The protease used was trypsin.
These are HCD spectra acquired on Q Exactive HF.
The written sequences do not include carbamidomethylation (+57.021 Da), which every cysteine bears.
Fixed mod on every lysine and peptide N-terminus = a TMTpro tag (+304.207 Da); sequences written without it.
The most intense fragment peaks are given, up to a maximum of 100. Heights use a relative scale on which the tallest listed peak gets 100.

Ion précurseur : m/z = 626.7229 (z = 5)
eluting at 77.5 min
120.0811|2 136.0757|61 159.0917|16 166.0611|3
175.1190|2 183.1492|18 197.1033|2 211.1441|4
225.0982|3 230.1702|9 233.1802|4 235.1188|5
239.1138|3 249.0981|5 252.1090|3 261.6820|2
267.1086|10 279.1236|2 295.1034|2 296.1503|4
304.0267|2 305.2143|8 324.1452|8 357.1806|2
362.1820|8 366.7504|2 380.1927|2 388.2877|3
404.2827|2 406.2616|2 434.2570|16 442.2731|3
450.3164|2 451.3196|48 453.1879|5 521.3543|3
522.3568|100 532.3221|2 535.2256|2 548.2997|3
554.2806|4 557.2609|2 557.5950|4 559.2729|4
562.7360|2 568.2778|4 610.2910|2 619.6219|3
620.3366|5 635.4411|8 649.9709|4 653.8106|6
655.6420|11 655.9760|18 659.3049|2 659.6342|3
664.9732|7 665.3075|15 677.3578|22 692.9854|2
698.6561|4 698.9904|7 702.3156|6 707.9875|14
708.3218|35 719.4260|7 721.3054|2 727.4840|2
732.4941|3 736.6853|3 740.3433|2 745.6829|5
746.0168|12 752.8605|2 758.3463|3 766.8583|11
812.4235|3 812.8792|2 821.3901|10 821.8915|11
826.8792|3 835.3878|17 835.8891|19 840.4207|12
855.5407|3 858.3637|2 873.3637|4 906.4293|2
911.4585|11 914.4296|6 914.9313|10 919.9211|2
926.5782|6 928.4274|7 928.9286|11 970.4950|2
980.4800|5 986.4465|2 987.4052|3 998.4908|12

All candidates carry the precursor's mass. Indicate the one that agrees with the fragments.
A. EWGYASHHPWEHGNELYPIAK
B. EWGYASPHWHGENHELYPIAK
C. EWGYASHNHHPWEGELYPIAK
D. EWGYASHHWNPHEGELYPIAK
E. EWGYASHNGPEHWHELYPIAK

Best fit: E

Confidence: 0.99
Fragment assignments:
136.0757  imm Y
159.0917  imm W
183.1492  internal-PI-CO
197.1033  internal-SH-CO
211.1441  internal-PI
225.0982  internal-SH
239.1138  internal-EH-CO
249.0981  internal-EH-H2O
252.1090  internal-HN
261.6820  y2²⁺
267.1086  internal-EH
296.1503  internal-HW-CO
305.2143  whole tag
324.1452  internal-HW
362.1820  internal-HEL-H2O
366.7504  y4²⁺
380.1927  internal-HEL
406.2616  a1
434.2570  b1
451.3196  y1
453.1879  internal-EHW
522.3568  y2
557.2609  b12³⁺
557.5950  b12³⁺ 13C
559.2729  b7-H2O²⁺
568.2778  b7²⁺
620.3366  b2
635.4411  y3
653.8106  b9²⁺
664.9732  b14³⁺
665.3075  b14³⁺ 13C
677.3578  b3
707.9875  b15³⁺
708.3218  b15³⁺ 13C
732.4941  y4
745.6829  b16³⁺
746.0168  b16³⁺ 13C
758.3463  b11-NH3²⁺
766.8583  b11²⁺
812.4235  a4
826.8792  b12-NH3²⁺
835.3878  b12²⁺
835.8891  b12²⁺ 13C
840.4207  b4
911.4585  b5
919.9211  b13-NH3²⁺
928.4274  b13²⁺
928.9286  b13²⁺ 13C
970.4950  a6
980.4800  b6-H2O
998.4908  b6